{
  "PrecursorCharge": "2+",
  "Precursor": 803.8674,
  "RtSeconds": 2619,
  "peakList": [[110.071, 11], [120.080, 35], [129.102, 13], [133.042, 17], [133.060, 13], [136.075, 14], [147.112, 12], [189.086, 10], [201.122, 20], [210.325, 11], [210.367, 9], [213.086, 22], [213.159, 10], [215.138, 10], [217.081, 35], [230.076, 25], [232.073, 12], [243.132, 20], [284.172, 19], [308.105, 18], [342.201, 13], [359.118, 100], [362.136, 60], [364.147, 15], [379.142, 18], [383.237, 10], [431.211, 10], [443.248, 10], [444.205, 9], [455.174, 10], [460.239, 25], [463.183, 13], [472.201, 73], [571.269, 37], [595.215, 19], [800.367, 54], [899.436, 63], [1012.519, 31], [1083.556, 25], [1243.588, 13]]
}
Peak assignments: 147.11 [y1] | 284.17 [y2] | 383.24 [y3] | 800.37 [y7] | 899.44 [y8] | 1012.52 [y9] | 1083.56 [y10] | 1243.59 [y11] | 217.08 [b2] | 364.15 [b3] | 595.22 [b5] | 129.10 [y1-H2O] | 189.09 [a2] | 379.14 [int. FC[Carbamidomethyl]A] | 110.07 [immonium H] | 120.08 [immonium F] | 133.04 [immonium C(cam)]
Leading candidate: SEFC[Carbamidomethyl]AIVGNMDVHK (prob. 99%)
Mods: carbamidomethylation on C4
Formula: C68H107N19O22S2
Precursor mass error: -4.8 ppm
Matched intensity: 42%
Cleavages seen: 9 of 13
Neutral mass: 1605.720 Da
Cleavage: one end was not made by the enzyme

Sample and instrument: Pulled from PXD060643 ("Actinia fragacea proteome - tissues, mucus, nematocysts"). Sample species: Actinia fragacea. SDT lysis with sonication (tissues homogenised), FASP with trypsin digestion, C18 desalting; nano-LC-MS/MS on PepMap C18 column, Q Exactive HF, positive mode, data-dependent top-15 acquisition. The sample: extract: SDT buffer protein extract, trypsin digest. The enzyme used for digestion was trypsin. Spectra were acquired by HCD fragmentation; the instrument was Q Exactive HF.